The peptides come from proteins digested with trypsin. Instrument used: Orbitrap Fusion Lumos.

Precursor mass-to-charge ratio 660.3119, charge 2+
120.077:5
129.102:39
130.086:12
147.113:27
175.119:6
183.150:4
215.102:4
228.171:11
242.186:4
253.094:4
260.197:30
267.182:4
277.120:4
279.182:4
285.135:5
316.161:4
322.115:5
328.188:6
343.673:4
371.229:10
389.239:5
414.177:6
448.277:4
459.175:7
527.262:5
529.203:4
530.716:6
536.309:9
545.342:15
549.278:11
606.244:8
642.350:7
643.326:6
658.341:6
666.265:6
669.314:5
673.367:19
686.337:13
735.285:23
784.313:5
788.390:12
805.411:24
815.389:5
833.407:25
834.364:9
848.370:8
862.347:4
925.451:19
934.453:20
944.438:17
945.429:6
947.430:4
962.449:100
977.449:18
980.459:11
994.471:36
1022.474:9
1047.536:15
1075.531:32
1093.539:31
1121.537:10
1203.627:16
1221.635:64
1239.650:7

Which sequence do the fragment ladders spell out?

Converting the precursor at m/z 660.3119 (2+) to neutral mass gives 1318.609 Da.

Reading the y ions from the C-terminus, with water plus a proton (19.018) as the start:
y1 147.113: +128.095 = K
y2 260.197: +113.084 = L/I
y3 389.239: +129.042 = E
y4 536.309: +147.070 = F
y5 673.367: +137.058 = H
y6 788.390: +115.023 = D
y7 925.451: +137.061 = H
Subtracting the last y ion from MH+: 394.17 = a gap, not read here

b ions, from the N-terminus, starting at a proton (1.007):
b2 228.171: +227.164 = a mass that would fit K + V
b ion 784.313: +556.142 = a gap, not read here

Across the two ladders, b 228.171 to the complement of y 925.451: 167.00 = S(+79.97)

So far the sequence reads [227.164]S[Phospho]HDHFELK, with masses in place of the unread parts. Mass does not tell L from I, so L stands for either.

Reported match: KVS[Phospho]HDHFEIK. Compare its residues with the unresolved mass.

- KV: calculated 227.163, observed 227.164
The whole peptide comes to 1318.607 Da, against 1318.609 measured.

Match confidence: secure
Identified fragments: 147.113 y1 | 260.197 y2 | 389.239 y3 | 536.309 y4 | 673.367 y5 | 788.390 y6 | 925.451 y7 | 228.171 b2 | 784.313 b6 | 530.716 b8(2+) | 129.102 y1-H2O | 130.086 y1-NH3 | 242.186 y2-H2O | 371.229 y3-H2O | 994.471 y8-H3PO4 | 1093.539 y9-H3PO4 | 549.278 b5-H3PO4 | 686.337 b6-H3PO4 | 343.673 b6-H3PO4(2+) | 833.407 b7-H3PO4 | 962.449 b8-H3PO4 | 1075.531 b9-H3PO4 | 253.094 internal HD | 277.120 internal FE | 285.135 internal HF | 414.177 internal HFE | 527.262 internal HFEI | 529.203 internal DHFE